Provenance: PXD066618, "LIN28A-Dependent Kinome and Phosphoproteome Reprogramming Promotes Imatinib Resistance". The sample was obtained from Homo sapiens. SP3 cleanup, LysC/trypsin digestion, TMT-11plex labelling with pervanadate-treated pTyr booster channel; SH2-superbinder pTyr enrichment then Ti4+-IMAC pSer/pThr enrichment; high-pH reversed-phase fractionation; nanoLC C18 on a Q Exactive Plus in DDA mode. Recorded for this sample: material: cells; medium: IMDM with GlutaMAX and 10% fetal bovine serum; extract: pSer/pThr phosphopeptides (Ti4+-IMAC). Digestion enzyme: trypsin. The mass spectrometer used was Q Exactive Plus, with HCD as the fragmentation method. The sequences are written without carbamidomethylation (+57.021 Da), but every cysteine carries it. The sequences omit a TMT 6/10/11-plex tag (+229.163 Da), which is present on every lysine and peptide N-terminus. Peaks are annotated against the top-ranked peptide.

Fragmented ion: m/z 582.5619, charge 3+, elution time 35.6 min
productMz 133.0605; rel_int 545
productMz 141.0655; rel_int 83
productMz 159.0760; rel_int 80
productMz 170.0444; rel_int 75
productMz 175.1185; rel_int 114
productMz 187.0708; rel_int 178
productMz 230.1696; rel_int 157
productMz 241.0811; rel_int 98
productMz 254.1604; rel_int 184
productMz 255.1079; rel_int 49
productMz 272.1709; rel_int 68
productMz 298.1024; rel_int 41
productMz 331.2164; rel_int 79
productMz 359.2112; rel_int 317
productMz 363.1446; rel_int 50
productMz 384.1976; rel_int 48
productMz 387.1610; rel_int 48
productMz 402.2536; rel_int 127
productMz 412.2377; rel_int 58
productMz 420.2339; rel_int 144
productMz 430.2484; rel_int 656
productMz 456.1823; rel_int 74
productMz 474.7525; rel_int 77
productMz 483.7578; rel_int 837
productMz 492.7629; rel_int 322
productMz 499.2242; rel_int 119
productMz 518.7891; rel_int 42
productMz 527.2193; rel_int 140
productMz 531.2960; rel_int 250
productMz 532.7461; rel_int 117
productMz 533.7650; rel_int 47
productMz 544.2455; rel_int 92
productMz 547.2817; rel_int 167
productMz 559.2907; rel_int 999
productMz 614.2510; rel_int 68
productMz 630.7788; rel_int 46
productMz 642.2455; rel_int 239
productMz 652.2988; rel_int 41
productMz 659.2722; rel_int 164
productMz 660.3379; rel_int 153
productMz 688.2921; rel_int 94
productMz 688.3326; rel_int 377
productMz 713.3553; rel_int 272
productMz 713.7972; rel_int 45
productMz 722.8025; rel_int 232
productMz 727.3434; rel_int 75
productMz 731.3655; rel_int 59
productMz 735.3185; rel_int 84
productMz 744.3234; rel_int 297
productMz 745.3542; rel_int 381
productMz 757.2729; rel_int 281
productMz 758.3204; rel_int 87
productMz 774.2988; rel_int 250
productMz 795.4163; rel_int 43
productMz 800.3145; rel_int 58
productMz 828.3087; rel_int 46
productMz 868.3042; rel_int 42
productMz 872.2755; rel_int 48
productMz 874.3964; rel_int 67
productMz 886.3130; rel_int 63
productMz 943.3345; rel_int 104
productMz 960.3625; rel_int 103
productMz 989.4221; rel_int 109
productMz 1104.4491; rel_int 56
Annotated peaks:
y1 +N: 133.0605
y7: 872.2755
b1 +E: 359.2112
b2 +A: 430.2484
b3 +E: 559.2907
b4 +E: 688.3326
b5 +G: 745.3542
b6 +E: 874.3964
b7 +D: 989.4221
b8 +D: 1104.4491
b9^2 +R: 630.7788
b10^2 +D: 688.2921
y2-NH3: 187.0708
y5-H3PO4: 544.2455
y6-H3PO4: 659.2722
y7-H3PO4: 774.2988
y9-H3PO4: 960.3625
b2-H2O: 412.2377
b5-H2O: 727.3434
b11-H3PO4^2: 722.8025
b12-H3PO4^2: 758.3204
a1: 331.2164
a2: 402.2536
a3: 531.2960
a4: 660.3379
int. DDR: 387.1610
intact tag: 230.1696
Sequence: EAEEGEDDRDS[Phospho]AN
ID confidence: very high
Matched intensity: 55%
Bonds covered: 11 of 12
Protein: Heterogeneous nuclear ribonucleoproteins C1/C2 (HNRNPC, P07910)
Location: 289-301
Precursor neutral mass: 1744.664 Da
Stretches of unproven order: S11-A12